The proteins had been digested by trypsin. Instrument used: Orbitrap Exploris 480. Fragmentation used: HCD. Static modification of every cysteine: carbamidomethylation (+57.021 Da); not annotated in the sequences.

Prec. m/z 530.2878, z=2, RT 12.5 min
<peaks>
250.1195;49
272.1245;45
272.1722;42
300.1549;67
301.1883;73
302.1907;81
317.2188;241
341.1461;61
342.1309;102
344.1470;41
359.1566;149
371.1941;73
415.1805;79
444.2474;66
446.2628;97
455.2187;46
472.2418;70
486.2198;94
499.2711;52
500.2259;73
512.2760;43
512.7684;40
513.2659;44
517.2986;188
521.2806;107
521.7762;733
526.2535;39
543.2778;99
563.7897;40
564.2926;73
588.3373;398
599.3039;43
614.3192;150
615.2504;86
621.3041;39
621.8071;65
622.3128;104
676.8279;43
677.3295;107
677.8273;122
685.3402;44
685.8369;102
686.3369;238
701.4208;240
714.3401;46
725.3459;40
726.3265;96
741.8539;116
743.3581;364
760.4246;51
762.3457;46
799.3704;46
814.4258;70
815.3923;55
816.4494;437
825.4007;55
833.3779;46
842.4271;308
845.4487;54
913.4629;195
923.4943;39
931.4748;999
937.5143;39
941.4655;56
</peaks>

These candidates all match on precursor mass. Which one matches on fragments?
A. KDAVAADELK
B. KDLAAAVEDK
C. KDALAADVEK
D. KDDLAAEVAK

KDDLAAEVAK, option D.

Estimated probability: 0.99
Fragment ions:
- 272.12: internal AAE
- 300.15: internal DLA
- 317.22: y_3
- 341.15: b_3-H2O
- 342.13: b_3-NH3
- 344.15: internal DDL
- 359.16: b_3
- 371.19: internal DLAA
- 415.18: internal DDLA
- 444.25: a_4
- 446.26: y_4
- 455.22: b_4-NH3
- 472.24: b_4
- 517.30: y_5
- 521.28: precursor-H2O^2
- 521.78: precursor-NH3^2
- 526.25: b_5-NH3
- 543.28: b_5
- 588.34: y_6
- 614.32: b_6
- 701.42: y_7
- 725.35: b_7-H2O
- 726.33: b_7-NH3
- 743.36: b_7
- 816.45: y_8
- 825.40: b_8-NH3
- 842.43: b_8
- 913.46: b_9
- 931.47: y_9